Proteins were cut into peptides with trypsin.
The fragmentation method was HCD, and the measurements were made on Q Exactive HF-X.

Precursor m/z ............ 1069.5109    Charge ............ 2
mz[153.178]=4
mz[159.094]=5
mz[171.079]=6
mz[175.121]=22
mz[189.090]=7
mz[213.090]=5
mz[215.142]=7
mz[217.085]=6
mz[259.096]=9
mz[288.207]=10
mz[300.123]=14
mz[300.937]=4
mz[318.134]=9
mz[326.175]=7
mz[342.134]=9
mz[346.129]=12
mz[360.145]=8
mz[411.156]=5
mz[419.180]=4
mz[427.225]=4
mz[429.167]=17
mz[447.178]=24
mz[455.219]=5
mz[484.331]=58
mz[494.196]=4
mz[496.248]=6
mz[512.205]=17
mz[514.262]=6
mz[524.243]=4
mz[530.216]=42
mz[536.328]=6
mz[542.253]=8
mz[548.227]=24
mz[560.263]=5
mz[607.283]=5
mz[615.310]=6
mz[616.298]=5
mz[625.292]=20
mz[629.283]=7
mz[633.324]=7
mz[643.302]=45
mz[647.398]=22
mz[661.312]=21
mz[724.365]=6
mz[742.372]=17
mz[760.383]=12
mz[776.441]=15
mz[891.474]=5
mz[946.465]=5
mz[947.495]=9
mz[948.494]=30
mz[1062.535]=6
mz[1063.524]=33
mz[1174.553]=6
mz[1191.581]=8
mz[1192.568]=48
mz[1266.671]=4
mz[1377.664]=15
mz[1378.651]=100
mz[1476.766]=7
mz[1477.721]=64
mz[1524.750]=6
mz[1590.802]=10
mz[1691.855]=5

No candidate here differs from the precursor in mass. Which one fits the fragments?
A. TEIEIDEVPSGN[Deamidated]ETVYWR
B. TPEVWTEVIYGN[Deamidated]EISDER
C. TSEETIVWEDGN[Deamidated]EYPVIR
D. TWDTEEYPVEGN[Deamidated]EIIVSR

C
Number of matched b and y ions: 2 for A, 2 for B, 20 for C and 1 for D.

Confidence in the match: confident, 99%
Peak assignments: immonium W = 159.094; b2-H2O = 171.079; y1 = 175.121; b2 = 189.090; internal-TI = 215.142; internal-SE = 217.085; internal-EE = 259.096; y2 = 288.207; b3-H2O = 300.123; b3 = 318.134; internal-EET-H2O = 342.134; internal-SEE = 346.129; internal-EET = 360.145; a4 = 419.180; b4-H2O = 429.167; b4 = 447.178; y4 = 484.331; b5-H2O = 530.216; b5 = 548.227; b6-H2O = 643.302; y5 = 647.398; b6 = 661.312; b7-H2O = 742.372; b7 = 760.383; y6 = 776.441; y7 = 891.474; b8 = 946.465; y8 = 948.494; y9 = 1063.524; y10-H2O = 1174.553; y10 = 1192.568; y11 = 1378.651; y12 = 1477.721; y13 = 1590.802; y14 = 1691.855